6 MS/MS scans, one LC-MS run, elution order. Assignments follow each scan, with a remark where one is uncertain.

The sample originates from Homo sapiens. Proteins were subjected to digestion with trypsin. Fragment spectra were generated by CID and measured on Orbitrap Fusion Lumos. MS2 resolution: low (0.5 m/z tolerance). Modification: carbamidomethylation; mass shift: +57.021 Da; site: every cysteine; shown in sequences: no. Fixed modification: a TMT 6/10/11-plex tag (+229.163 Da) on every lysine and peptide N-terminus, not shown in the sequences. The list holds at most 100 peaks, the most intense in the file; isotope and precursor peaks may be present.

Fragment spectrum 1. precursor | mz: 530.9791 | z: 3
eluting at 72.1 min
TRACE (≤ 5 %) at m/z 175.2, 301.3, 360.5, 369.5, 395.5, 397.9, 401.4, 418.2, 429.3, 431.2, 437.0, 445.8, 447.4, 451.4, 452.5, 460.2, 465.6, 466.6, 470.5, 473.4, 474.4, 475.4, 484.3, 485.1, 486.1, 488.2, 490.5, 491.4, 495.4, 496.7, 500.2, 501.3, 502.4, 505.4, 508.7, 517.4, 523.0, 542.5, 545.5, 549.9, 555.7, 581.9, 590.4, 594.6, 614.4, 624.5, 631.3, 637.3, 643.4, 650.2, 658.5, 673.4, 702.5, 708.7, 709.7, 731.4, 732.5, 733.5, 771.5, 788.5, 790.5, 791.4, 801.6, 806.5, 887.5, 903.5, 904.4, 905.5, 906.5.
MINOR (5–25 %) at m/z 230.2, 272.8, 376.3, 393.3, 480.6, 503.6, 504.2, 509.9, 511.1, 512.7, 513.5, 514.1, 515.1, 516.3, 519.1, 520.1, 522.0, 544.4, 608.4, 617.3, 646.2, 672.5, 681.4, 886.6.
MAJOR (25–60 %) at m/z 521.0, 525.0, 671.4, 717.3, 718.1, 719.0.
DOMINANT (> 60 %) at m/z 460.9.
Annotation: nothing assigned
Possible peptides: no reliable match

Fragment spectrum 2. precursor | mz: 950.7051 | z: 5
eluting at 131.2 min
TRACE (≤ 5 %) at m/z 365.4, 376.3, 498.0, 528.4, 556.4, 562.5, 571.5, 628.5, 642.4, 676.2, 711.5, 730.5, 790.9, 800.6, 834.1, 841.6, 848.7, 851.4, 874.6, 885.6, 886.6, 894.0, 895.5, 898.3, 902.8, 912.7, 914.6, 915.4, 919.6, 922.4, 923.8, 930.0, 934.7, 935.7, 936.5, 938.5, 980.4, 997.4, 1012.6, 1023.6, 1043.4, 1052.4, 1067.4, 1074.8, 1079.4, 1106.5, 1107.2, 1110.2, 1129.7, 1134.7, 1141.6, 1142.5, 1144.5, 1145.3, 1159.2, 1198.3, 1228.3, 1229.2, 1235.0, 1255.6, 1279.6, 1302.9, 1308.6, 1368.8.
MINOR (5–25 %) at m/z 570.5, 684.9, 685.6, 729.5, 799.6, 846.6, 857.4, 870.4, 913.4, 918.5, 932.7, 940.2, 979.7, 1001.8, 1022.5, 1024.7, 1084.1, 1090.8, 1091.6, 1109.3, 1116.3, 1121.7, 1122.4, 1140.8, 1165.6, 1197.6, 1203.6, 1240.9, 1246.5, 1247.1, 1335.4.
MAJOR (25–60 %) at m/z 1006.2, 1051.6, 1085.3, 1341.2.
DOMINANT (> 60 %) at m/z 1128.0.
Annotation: 556.4 y4; 885.6 y7 +ETV; 1240.9 y10 +QNI; 1090.8 y18^2; 1022.5 y24^3; 1051.6 y25^3 +S; 1085.3 y26^3 +T; 1128.0 y27^3 +Q; 1165.6 y28^3 +I; 1203.6 y29^3 +N; 1246.5 y30^3 +E; 1341.2 y33^3 +PSV; 528.4 b3 +VAQ; 642.4 b4 +N; 729.5 b5 +S; 1012.6 b8 +PSV; 1255.6 b10 +EN; 684.9 b11^2 +I; 730.5 b5+i
Possible peptides:
- VAQNSPSVENIQTSQAEQAKPLQEDILMQNIETVHPFR via the M+1 peak (prob. 0.75)
- VAQNSPSVENIQTSQAEQAKPLQEDILMQN[+0.9840]IETVHPFR (prob. 0.10)
The 1 Da shift has two readings: isotope or deamidation.
Species: Homo sapiens

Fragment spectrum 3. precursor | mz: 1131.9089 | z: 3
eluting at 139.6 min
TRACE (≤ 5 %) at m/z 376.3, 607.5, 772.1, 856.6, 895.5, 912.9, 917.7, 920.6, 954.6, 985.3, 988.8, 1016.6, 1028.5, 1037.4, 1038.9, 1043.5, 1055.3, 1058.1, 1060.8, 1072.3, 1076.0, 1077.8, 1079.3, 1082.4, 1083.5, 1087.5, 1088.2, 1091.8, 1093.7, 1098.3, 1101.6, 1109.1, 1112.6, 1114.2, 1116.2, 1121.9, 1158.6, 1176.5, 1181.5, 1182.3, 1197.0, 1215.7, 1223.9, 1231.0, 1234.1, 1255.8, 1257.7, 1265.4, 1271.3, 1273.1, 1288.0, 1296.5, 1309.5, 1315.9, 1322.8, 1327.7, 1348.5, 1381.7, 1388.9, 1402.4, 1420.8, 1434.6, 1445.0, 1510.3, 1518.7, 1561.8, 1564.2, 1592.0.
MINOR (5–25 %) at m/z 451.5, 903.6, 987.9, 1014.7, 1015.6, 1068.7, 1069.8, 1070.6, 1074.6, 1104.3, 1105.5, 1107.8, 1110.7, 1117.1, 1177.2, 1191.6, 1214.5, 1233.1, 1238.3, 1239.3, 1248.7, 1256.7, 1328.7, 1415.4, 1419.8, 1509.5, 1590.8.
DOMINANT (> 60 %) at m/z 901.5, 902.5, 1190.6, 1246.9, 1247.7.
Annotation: 376.3 y1 +K; 901.5 y6; 1014.7 y7 +L; 1256.7 y9 +EL; 1419.8 y10 +Y; 1590.8 y12 +GN; 895.5 b6; 1214.5 b9 +FGD; 1327.7 b10 +I; 1561.8 b12 +SF; 1190.6 b19^2; 1246.9 b20^2 +L; 1238.3 b20-18^2; 1015.6 y7+i; 1215.7 b9+i; 1257.7 y9+i; 1420.8 y10+i
Possible peptides:
- EGQHDVFGDISFLQ[+0.9840]GNYELLPGNQEK (prob. 0.65)
- EGQHDVFGDISFLQGN[+0.9840]YELLPGNQEK (prob. 0.10)
- EGQ[+0.9840]HDVFGDISFLQGNYELLPGNQEK (prob. 0.05)
The fragments leave the site open.
Species: Homo sapiens

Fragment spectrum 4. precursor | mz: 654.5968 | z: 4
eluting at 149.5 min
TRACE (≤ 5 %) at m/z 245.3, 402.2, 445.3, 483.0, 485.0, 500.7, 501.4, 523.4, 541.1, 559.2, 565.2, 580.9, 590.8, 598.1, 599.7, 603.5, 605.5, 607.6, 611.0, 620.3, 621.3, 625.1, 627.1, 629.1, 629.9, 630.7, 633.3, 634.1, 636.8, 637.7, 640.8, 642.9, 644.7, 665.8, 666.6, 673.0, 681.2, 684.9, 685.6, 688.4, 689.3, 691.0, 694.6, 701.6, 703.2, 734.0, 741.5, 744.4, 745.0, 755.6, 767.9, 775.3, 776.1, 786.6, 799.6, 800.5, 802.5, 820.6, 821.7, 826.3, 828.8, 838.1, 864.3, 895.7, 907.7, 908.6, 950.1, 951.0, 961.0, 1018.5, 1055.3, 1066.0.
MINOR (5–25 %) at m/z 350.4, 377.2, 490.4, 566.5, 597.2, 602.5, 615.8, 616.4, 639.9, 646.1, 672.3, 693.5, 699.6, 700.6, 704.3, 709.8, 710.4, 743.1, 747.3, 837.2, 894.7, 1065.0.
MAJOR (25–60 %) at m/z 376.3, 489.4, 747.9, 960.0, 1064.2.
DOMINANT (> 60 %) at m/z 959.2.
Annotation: 376.3 y1 +K; 489.4 y2 +L; 602.5 y3 +I; 699.6 y4 +P; 350.4 y4^2; 693.5 y9^2; 743.1 y10^2 +V; 799.6 y11^2 +L; 907.7 y13^2 +SE; 689.3 b4; 802.5 b5 +L; 1018.5 b7 +SE; 566.5 b8^2 +L; 615.8 b9^2 +V; 894.7 b13^2; 959.2 b14^2 +E; 1064.2 b16^2 +PI; 672.3 b4-17; 377.2 y1+i; 490.4 y2+i; 603.5 y3+i
Possible peptides:
- NVDMLSELVQEYDEPILK with a sodium ion in place of a proton (+21.982 Da) (unlocalised) (prob. 0.90)
Species: Homo sapiens

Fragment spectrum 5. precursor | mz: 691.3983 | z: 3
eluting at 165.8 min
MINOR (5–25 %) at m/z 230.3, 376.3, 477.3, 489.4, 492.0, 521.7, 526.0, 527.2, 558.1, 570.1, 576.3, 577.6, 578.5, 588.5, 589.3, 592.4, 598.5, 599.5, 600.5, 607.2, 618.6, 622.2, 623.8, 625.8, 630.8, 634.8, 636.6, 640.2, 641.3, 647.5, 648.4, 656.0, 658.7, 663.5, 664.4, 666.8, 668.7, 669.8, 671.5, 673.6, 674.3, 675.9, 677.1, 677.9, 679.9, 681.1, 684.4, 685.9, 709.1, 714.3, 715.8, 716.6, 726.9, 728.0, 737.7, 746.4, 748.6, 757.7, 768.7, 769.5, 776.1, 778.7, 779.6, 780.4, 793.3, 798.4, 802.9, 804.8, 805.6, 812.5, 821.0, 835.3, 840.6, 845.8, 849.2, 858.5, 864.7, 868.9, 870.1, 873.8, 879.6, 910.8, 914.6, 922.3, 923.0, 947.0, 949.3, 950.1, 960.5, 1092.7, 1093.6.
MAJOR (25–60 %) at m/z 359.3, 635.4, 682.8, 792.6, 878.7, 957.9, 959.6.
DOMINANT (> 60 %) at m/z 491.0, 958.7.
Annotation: 376.3 y1 +K; 489.4 y2 +L; 618.6 y3 +E; 746.4 y4 +Q; 958.7 y6 +IV; 647.5 y9^2 +VVD[+21.9819]; 748.6 y11^2 +AM; 577.6 b3 +SFL; 558.1 b8^2; 728.0 b11^2 +IVQ; 792.6 b12^2 +E; 849.2 b13^2 +L; 359.3 y1-17; 878.7 y13^2 or b6; 959.6 y6+i
Possible peptides:
- SFLAMVVDIVQELK and a sodium ion in place of a proton (+21.982 Da), position not fixed by the fragments (prob. 0.90)
Species: Homo sapiens

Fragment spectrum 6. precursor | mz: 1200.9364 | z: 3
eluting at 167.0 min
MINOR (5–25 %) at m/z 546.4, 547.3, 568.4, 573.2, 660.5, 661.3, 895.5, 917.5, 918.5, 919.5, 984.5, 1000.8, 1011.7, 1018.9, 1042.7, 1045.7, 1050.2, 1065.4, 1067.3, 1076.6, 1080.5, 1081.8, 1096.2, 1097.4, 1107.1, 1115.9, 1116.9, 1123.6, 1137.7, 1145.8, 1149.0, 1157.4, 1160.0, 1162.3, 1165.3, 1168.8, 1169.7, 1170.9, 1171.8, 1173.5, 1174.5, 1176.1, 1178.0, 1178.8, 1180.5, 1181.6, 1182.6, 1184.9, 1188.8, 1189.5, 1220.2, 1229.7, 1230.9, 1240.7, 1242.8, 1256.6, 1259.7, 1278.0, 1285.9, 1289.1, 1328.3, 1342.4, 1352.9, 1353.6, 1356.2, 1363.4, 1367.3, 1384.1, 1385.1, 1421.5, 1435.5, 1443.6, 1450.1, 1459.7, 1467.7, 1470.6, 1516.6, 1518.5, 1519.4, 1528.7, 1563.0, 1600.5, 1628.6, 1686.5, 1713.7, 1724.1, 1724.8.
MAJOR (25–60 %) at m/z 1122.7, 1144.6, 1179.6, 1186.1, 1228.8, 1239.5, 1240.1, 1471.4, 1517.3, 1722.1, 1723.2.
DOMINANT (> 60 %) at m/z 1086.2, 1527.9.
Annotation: nothing assigned
Possible peptides: no peptide assigned